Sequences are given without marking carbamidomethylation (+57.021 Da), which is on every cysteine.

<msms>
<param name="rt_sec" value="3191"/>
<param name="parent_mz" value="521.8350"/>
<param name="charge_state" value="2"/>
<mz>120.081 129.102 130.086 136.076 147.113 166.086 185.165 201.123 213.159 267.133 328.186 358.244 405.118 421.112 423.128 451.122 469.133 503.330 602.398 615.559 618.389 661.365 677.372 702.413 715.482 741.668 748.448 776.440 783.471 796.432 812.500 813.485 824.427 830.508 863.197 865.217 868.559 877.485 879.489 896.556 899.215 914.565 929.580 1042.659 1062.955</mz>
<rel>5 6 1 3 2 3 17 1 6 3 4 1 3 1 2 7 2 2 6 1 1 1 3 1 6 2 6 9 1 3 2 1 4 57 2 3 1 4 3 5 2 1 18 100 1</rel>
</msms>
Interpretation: LVDIVRSLK 99%
PTMs: none; Theoretical neutral mass: 1041.6546 Da; Precursor mass error: +0.8 ppm; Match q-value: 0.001; Source protein: Fatty acid desaturase 3 (FADS3, Q9Y5Q0); Residues: 424-432; Organism: Homo sapiens; Measured neutral mass: 1041.655 Da
Peaks accounted for: 1042.659 (precursor); 830.508 (y7); 929.580 (y8); 185.165 (a2); 213.159 (b2); 715.482 (y6); 129.102 (y1-H2O); 602.398 (y5); 896.556 (b8); 328.186 (b3); 812.500 (y7-H2O); 147.113 (y1); 503.330 (y4); 813.485 (y7-NH3); 783.471 (b7); 130.086 (y1-NH3); 201.123 (int(SL)); 868.559 (a8); 358.244 (y6^2)

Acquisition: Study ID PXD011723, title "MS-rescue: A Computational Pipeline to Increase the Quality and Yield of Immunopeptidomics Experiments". Derived from Homo sapiens. Detergent lysis, W6/32 anti-HLA class I immunoprecipitation, acid elution, reversed-phase prefractionation pooled into two fractions (odd/even), nano-UPLC-MS/MS on Orbitrap Fusion Lumos, unspecific cleavage, label-free. Protease digestion: not performed. Mass spectrometer: Orbitrap Fusion Lumos.